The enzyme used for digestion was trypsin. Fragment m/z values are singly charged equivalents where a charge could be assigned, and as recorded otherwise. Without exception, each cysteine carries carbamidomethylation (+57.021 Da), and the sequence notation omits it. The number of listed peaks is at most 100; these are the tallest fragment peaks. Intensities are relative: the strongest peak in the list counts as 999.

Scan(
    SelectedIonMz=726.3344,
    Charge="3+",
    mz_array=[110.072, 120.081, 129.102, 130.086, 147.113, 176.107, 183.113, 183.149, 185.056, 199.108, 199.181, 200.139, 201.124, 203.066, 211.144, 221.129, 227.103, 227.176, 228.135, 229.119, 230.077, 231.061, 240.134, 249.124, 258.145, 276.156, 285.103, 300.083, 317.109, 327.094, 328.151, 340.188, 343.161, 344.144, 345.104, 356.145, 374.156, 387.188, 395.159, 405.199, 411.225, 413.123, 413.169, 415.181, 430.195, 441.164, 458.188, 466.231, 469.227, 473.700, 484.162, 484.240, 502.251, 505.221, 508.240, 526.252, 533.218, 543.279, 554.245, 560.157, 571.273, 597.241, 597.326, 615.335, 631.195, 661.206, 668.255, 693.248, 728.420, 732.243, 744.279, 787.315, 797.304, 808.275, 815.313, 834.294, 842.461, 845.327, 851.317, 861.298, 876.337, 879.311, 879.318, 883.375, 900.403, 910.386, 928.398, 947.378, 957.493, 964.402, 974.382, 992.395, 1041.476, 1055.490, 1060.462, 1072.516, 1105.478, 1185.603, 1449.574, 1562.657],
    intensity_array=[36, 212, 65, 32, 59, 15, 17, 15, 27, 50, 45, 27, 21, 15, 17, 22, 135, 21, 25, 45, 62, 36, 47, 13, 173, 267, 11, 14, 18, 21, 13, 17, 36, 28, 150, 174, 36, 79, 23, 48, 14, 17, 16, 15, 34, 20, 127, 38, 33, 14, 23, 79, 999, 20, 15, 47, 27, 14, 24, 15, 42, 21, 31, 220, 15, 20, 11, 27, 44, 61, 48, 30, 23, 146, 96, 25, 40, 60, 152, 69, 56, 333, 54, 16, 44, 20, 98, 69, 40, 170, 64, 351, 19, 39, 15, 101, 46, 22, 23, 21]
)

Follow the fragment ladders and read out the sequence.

Taking the precursor at m/z 726.3344 with its charge of 3+, we get a neutral mass of 2175.981 Da.

y series, read from the C-terminus, starting from water plus a proton (19.018):
y1 147.113: +128.095 = K
y2 276.156: +129.043 = E
y3 405.199: +129.043 = E
y4 502.251: +97.052 = P
y5 615.335: +113.084 = L/I
y6 728.420: +113.085 = L/I
y7 842.461: +114.041 = N
y8 957.493: +115.032 = D
y9 1072.516: +115.023 = D
y10 1185.603: +113.087 = L/I
Interval from the last y ion to the full peptide (MH+): 991.39 = a gap, left open

b ladder as read from the N-terminus, with a proton (1.007) as the base:
b2 249.124: +248.117 = possibly F + T
b4 533.218: +284.094 = possibly H + M(+15.99)
b5 693.248: +160.030 = C(+57.02)
b6 808.275: +115.027 = D
b7 879.311: +71.036 = A
b8 992.395: +113.084 = L/I
b9 1105.478: +113.083 = L/I
b? 1449.574: +344.096 = a gap, left open
b? 1562.657: +113.083 = L/I

Putting the steps together: <248.117><284.094>CDALLDDNLLPEEK. This is not a full sequence. L stands for leucine or isoleucine, which have the same mass.

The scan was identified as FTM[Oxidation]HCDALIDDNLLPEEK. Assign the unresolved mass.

248.117: FT, 248.116 by calculation
284.094: M[Oxidation]H, 284.094 by calculation
Whole peptide: calculated 2175.982 Da, measured 2175.981.

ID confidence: almost certain, 99%
Interpreted peaks:
| m/z | ion |
|---|---|
| 110.072 | imm. H |
| 120.081 | imm. F |
| 129.102 | y1-H2O |
| 130.086 | y1-NH3 |
| 147.113 | y1 |
| 183.149 | int LP-CO |
| 199.108 | int PE-CO |
| 199.181 | int LI-CO |
| 200.139 | int NL-CO |
| 201.124 | int ID-CO |
| 203.066 | int DD-CO |
| 211.144 | int LP |
| 221.129 | a2 |
| 227.103 | int PE |
| 227.176 | int LI |
| 228.135 | int NL |
| 229.119 | int ID |
| 230.077 | int DN |
| 231.061 | int DD |
| 249.124 | b2 |
| 258.145 | y2-H2O |
| 276.156 | y2 |
| 285.103 | int M[Oxidation]H |
| 340.188 | int LPE |
| 343.161 | int DNL |
| 344.144 | int IDD |
| 345.104 | int DDN |
| 356.145 | int PEE |
| 387.188 | y3-H2O |
| 405.199 | y3 |
| 413.123 | int HCD |
| 458.188 | int IDDN |
| 469.227 | int LPEE |
| 484.162 | int HCDA |
| 484.240 | y4-H2O |
| 502.251 | y4 |
| 505.221 | a4 |
| 533.218 | b4 |
| 560.157 | int M[Oxidation]HCD |
| 597.326 | y5-H2O |
| 615.335 | y5 |
| 693.248 | b5 |
| 728.420 | y6 |
| 744.279 | b6-CH4SO |
| 808.275 | b6 |
| 815.313 | b7-CH4SO |
| 842.461 | y7 |
| 851.317 | a7 |
| 861.298 | b7-H2O |
| 879.311 | b7 |
| 928.398 | b8-CH4SO |
| 957.493 | y8 |
| 964.402 | a8 |
| 974.382 | b8-H2O |
| 992.395 | b8 |
| 1041.476 | b9-CH4SO |
| 1055.490 | y9-NH3 |
| 1072.516 | y9 |
| 1105.478 | b9 |
| 1185.603 | y10 |
| 1449.574 | b12 |
| 1562.657 | b13 |